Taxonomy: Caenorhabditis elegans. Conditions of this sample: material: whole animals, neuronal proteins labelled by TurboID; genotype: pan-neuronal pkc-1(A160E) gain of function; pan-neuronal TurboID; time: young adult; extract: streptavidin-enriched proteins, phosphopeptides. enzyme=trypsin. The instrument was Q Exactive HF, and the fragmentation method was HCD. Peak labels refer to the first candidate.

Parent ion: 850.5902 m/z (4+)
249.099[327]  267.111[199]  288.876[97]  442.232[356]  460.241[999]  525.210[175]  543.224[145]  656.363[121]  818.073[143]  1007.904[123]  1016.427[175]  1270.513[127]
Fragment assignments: y4 at 460.241; y6 +PV at 656.363; b2 +EH at 267.111; b4 +FE at 543.224; b17 2+ at 1016.427; y4-H2O at 442.232; b2-H2O at 249.099; b4-H2O at 525.210; b17-NH3 2+ at 1007.904
Putative peptide: EHFEPEDDHSHVVESQEYSAS[Phospho]GS[Phospho]PVPSEK
Confidence: very low
Next best: EHFEPEDDHSHVVESQEYS[Phospho]ASGS[Phospho]PVPSEK [very low]; EHFEPEDDHSHVVESQEY[Phospho]SASGS[Phospho]PVPSEK [very low]
Observed mass: 3398.332 Da